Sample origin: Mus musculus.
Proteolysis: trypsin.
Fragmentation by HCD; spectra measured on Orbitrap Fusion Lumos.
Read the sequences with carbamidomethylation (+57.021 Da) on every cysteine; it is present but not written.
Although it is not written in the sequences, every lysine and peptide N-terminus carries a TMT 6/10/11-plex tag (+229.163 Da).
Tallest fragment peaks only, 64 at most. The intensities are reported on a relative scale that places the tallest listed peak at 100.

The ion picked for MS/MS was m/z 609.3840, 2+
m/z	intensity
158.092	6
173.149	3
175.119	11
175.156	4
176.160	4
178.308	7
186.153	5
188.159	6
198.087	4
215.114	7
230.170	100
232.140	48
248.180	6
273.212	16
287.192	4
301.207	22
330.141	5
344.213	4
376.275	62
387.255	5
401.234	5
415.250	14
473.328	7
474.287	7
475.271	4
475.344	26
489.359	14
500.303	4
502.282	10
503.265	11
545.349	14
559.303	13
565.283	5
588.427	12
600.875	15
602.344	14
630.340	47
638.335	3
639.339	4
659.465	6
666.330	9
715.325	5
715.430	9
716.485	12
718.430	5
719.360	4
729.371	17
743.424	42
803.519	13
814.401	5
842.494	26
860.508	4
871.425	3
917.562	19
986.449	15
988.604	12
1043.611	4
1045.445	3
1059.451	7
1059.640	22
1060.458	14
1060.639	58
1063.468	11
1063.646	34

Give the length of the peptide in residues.
8 residues.

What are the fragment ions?
intact tag 230.170, a1 273.212, b1 301.207, internal-NSGA 330.141, y1 376.275, a2 387.255, b2 415.250, a3 474.287, y2 475.344, b3 502.282, b4 559.303, y3 588.427, p-NH3++ 600.875, a5 602.344, b5 630.340, y4 659.465, a6 715.430, y5 716.485, b6 743.424, y6 803.519, b7 842.494, y7 917.562

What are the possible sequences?
ANSGAIVK
Probability correct: 0.99
Also possible: none close

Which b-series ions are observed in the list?
b1, b2, b3, b4, b5, b6 and b7.

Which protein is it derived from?
Spectrin alpha chain, non-erythrocytic 1 (Sptan1, P16546), residues 94 to 101.